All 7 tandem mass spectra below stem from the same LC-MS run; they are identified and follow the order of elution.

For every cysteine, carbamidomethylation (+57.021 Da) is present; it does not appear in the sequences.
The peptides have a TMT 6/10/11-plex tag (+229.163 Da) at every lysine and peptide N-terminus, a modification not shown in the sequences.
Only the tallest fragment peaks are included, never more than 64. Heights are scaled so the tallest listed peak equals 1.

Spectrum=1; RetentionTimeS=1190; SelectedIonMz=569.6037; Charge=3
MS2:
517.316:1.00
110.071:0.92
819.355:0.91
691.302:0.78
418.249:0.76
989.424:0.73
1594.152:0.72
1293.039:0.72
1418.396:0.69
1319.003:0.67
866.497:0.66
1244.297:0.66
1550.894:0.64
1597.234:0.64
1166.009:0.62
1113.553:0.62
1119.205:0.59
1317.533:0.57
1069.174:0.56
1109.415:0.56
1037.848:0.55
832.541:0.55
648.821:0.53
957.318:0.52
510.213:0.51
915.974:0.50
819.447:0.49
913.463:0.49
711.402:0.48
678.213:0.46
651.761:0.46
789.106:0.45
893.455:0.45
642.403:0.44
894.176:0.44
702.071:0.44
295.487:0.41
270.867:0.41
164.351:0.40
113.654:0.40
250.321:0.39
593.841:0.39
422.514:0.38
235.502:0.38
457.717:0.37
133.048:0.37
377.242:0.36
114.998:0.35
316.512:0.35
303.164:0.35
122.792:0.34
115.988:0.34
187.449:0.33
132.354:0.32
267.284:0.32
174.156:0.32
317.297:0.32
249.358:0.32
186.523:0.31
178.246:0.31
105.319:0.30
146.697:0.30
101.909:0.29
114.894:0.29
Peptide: TSVHSM[Oxidation]GAADENSR (confidence 90%)
Calculated monoisotopic mass: 1705.7893 Da | Explained intensity: 16% | Source protein: Exonuclease domain-containing protein (MGAL_10B035727, A0A8B6DAI3) | Observed mass: 1705.789 Da
Annotated peaks:
110.071  immonium H
418.249  b(2)
517.316  b(3)
691.302  y(6)
819.355  y(8)
989.424  y(10)-CH4SO

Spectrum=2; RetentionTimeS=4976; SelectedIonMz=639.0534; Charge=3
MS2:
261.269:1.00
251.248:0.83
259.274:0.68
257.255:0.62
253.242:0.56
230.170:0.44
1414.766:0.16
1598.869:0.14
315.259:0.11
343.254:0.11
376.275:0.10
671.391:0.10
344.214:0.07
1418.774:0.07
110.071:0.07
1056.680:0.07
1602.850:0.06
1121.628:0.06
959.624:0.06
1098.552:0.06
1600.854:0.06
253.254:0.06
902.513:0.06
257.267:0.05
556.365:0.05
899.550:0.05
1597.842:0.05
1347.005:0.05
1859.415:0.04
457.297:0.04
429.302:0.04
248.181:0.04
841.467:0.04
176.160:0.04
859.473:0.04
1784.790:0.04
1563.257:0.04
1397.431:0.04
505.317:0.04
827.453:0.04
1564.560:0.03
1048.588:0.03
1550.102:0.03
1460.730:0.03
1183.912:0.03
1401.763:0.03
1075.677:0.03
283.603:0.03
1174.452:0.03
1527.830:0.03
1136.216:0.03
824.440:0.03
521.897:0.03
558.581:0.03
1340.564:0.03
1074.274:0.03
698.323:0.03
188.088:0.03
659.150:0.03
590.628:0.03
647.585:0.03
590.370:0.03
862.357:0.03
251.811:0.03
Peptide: NIVDTSPPKEK (confidence 90%)
Calculated monoisotopic mass: 1914.1395 Da | Explained intensity: 16% | Source protein: MYCBP-associated protein (MGAL_10B006969, A0A8B6BIY8) | Observed mass: 1914.138 Da
Annotated peaks:
230.170  whole tag
344.214  b(1)
376.275  y(1)
429.302  a(2)
457.297  b(2)
505.317  y(2)
556.365  b(3)
671.391  b(4)
841.467  b(6)-H2O
859.473  b(6)
959.624  y(4)
1056.680  y(5)

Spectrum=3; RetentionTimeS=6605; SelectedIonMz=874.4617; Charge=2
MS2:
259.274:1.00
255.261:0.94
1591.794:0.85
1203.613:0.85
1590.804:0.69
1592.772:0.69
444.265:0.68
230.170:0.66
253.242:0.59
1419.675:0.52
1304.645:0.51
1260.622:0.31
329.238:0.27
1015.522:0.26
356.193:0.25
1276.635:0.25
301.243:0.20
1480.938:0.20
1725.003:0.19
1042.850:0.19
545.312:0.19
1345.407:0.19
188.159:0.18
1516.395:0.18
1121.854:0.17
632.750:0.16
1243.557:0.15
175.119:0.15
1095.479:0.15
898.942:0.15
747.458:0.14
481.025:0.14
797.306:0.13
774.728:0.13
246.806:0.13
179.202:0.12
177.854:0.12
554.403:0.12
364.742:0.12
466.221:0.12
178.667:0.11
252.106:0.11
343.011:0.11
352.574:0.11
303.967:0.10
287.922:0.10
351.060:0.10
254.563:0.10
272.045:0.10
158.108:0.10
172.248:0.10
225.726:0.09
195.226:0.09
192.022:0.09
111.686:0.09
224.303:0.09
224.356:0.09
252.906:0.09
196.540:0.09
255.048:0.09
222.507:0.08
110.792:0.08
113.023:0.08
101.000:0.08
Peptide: VDTPNSTAFNVPTR (confidence 90%)
Calculated monoisotopic mass: 1746.9104 Da | Explained intensity: 31% | Observed mass: 1746.909 Da
Annotated peaks:
175.119  y(1)
230.170  whole tag
301.243  a(1)
329.238  b(1)
356.193  y(3)-NH3
444.265  b(2)
545.312  b(3)
1015.522  b(8)
1203.613  y(11)
1276.635  b(10)
1304.645  y(12)
1419.675  y(13)

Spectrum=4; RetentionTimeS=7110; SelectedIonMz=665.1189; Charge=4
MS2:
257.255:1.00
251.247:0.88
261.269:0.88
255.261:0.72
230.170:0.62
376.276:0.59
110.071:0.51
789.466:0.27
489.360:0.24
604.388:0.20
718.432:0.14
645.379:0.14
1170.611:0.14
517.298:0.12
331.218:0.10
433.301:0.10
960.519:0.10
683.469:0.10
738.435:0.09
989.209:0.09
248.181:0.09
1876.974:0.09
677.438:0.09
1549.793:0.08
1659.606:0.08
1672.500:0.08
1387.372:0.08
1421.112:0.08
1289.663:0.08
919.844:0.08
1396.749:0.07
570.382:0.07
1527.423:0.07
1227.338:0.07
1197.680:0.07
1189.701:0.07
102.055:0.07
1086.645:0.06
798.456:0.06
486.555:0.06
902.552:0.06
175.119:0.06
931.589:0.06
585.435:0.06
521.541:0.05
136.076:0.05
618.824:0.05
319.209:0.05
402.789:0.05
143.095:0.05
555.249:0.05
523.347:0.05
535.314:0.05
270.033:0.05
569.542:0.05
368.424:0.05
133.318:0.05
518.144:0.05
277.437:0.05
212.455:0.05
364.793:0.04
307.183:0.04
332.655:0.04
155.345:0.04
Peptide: MKQTLEHENADLANDLK (confidence 90%)
Calculated monoisotopic mass: 2656.4463 Da | Explained intensity: 28% | Source protein: Myosin heavy chain (MGAL_10B062845, A0A8B6EPW8) | Observed mass: 2656.446 Da
Annotated peaks:
102.055  immonium E
110.071  immonium H
230.170  whole tag
376.276  y(1)
489.360  y(2)
604.388  y(3)
718.432  y(4)
789.466  y(5)
902.552  y(6)
1189.701  b(6)

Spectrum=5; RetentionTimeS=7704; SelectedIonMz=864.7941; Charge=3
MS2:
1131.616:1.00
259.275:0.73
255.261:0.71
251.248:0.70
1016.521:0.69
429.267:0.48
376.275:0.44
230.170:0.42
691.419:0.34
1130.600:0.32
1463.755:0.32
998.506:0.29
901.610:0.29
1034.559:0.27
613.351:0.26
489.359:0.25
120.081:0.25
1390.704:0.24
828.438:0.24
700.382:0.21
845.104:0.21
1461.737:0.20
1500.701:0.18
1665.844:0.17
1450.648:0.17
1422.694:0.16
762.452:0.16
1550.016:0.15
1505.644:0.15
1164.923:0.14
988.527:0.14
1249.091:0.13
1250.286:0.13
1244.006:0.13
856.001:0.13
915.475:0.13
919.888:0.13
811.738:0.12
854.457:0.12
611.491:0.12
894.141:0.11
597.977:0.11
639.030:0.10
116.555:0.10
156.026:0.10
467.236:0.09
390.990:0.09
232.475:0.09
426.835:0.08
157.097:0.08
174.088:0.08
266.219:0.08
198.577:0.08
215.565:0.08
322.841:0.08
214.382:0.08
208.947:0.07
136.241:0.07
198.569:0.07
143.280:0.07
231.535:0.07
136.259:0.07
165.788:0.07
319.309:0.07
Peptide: AQPSSQSTIFGGAPSANASDLK (confidence 99%)
Calculated monoisotopic mass: 2591.3597 Da | Explained intensity: 47% | Source protein: Microtubule-associated protein Jupiter (MGAL_10B036561, A0A8B6CE16) | Observed mass: 2591.360 Da
Annotated peaks:
120.081  immonium F
230.170  whole tag
376.275  y(1)
429.267  b(2)
489.359  y(2)
613.351  b(4)
691.419  y(4)
700.382  b(5)
762.452  y(5)
828.438  b(6)
915.475  b(7)
988.527  a(8)
998.506  b(8)-H2O
1016.521  b(8)
1034.559  y(8)
1131.616  y(9)
1390.704  b(12)
1461.737  b(13)
1463.755  y(13)

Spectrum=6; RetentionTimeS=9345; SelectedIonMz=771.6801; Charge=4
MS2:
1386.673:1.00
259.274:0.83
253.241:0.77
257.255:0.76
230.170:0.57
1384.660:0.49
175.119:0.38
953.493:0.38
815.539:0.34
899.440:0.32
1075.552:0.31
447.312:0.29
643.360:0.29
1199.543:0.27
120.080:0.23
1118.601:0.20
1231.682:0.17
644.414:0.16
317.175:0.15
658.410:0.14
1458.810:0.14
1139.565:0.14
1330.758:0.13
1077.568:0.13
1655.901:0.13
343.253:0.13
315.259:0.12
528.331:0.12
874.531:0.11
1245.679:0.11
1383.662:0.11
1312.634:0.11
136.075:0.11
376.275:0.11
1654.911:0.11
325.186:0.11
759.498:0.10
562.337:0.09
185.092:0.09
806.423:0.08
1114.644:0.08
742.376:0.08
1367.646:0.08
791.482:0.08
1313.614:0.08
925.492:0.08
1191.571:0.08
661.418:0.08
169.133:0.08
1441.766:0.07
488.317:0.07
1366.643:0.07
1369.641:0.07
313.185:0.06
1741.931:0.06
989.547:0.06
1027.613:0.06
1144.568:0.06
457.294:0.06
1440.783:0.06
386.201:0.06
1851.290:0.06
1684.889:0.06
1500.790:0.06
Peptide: KLDPDSMPSPVQVIEDDKLNR (confidence 98%)
Calculated monoisotopic mass: 3082.6941 Da | Explained intensity: 25% | Source protein: Protein transport protein SEC24 (MGAL_10B011576, A0A8B6CK18) | Observed mass: 3082.691 Da
Annotated peaks:
175.119  y(1)
230.170  whole tag
759.498  y(4)
815.539  b(3)
874.531  y(5)
989.547  y(6)
1027.613  b(5)
1077.568  y(17)-H2O++
1114.644  b(6)
1118.601  y(7)
1231.682  y(8)
1245.679  b(7)
1330.758  y(9)
1440.783  y(10)-H2O
1441.766  y(10)-NH3
1458.810  y(10)
1654.911  y(12)
1655.901  y(12) isotope
1741.931  y(13)

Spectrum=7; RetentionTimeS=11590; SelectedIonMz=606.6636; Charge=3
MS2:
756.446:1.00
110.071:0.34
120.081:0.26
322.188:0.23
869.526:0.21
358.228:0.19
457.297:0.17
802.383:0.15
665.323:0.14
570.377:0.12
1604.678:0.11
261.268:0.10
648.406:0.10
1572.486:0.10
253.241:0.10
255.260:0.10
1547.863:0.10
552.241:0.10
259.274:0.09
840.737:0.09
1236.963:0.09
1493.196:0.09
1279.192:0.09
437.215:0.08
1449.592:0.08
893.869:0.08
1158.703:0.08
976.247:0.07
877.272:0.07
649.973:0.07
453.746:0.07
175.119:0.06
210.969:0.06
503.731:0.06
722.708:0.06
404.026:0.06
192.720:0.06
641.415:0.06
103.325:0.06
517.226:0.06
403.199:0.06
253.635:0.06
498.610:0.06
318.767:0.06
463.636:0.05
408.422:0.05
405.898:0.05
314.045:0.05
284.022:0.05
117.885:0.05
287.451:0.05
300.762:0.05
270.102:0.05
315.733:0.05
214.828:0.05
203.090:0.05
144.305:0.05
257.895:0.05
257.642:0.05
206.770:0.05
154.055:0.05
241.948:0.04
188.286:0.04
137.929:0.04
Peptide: QVLADIFHLDDFR (confidence 99%)
Calculated monoisotopic mass: 1816.9675 Da | Explained intensity: 49% | Source protein: Coiled-coil domain-containing protein 189 (MGAL_10B004396, A0A8B6HFV4) | Observed mass: 1816.969 Da
Annotated peaks:
110.071  immonium H
120.081  immonium F
175.119  y(1)
322.188  y(2)
358.228  b(1)
437.215  y(3)
457.297  b(2)
552.241  y(4)
570.377  b(3)
641.415  b(4)
665.323  y(5)
756.446  b(5)
802.383  y(6)
869.526  b(6)

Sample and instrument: Material from Mytilus galloprovincialis was analysed. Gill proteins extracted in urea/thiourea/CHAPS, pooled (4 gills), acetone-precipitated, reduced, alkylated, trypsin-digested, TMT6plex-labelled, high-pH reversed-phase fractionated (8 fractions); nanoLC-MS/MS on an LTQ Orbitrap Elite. Sample details: run type: fraction series; material: gills; mixed conditions: control, solvent control (acetone) and TDCPP 10 µg/L at 7 and 28 days; extract: high pH reversed-phase peptide fraction; fraction: fraction 5. Peptides were produced with trypsin as the protease. The peptides were measured on LTQ Orbitrap Elite.